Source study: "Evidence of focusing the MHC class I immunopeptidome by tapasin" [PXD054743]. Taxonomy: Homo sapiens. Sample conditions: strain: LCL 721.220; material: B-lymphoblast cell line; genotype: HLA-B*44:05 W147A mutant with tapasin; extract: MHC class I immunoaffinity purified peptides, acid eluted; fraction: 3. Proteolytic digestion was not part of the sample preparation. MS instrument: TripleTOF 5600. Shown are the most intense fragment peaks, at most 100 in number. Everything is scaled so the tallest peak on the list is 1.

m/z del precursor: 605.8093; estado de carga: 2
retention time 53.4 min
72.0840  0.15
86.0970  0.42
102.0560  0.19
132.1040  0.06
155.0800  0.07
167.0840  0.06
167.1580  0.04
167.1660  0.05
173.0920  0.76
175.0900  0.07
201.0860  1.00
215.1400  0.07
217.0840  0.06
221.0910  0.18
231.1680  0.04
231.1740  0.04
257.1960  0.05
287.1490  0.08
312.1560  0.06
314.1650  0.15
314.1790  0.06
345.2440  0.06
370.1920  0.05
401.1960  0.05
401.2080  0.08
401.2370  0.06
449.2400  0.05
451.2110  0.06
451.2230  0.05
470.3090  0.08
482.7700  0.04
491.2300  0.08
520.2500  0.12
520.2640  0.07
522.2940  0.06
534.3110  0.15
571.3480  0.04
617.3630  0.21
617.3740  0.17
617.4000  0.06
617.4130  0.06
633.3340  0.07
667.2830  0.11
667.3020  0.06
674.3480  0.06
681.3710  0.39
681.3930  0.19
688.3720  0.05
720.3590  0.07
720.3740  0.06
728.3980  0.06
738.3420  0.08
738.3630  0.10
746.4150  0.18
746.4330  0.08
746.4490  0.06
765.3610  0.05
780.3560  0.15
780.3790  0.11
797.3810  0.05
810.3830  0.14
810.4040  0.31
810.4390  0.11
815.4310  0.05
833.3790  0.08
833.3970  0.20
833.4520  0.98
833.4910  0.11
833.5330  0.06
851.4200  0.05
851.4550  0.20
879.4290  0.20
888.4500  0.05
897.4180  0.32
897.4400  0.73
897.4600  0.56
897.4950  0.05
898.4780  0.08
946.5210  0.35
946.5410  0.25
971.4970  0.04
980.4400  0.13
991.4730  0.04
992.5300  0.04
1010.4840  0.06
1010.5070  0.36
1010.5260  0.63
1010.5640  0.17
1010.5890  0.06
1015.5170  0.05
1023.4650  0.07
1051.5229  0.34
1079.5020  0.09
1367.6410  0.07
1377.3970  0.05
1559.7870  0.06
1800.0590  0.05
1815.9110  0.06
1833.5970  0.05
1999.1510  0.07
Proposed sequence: AELSEFRM[+15.9949]VL
Probability correct: 0.99
Mods: oxidation on M8 | Chemical formula: C53H87N13O17S | Organism: Homo sapiens | Order taken from the database: A1-E2
Fragment ions: 86.10 = immonium L/I, 102.06 = immonium E, 132.10 = y1, 173.09 = a2, 201.09 = b2, 231.17 = y2, 314.17 = b3, 401.21 = b4, 449.24 = y7^2, 451.21 = int(FRM[+15.9949]), 470.31 = y4-CH4SO, 520.25 = int(SEFR), 534.31 = y4, 617.37 = y5-CH4SO, 681.37 = y5, 746.42 = y6-CH4SO, 810.40 = y6, 815.43 = b7-H2O, 833.40 = b7, 833.45 = y7-CH4SO, 879.43 = y7-H2O, 897.44 = y7, 946.52 = y8-CH4SO, 980.44 = b8, 992.53 = y8-H2O, 1010.53 = y8, 1015.52 = b9-CH4SO, 1051.52 = a9, 1079.50 = b9